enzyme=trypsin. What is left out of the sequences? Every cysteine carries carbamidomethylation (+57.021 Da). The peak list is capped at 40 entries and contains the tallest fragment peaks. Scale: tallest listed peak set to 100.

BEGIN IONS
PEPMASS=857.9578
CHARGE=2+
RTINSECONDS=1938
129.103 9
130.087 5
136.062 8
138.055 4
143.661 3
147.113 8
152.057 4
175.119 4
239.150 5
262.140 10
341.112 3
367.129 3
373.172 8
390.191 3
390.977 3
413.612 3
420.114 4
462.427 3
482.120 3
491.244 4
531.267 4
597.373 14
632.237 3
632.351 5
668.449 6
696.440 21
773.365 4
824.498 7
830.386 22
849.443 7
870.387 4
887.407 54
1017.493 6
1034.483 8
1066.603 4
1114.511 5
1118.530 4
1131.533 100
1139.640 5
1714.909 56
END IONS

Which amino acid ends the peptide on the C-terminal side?
K, that is, lysine.

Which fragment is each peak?
ion	m/z
y1+ +K	147.113
y2+ +D	262.140
y3+ +Q	390.191
y4+ +T	491.244
y11+	1118.530
b5+	597.373
b6+ +V	696.440
b7+ +Q	824.498
b10+ +AGN	1066.603
y1-H2O+	129.103
y1-NH3+	130.087
y3-NH3+	373.172
b2-NH3+	239.150
a6+	668.449
prec-NH3++	849.443
prec+	1714.909

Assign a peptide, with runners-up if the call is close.
* VRELVVQAGNTGTQDK [very high]

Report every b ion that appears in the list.
b5, b6, b7 and b10.

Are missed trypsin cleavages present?
1 found, after R2.

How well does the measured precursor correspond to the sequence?
From the calculated m/z, 857.9578, an error of +0.1 ppm follows.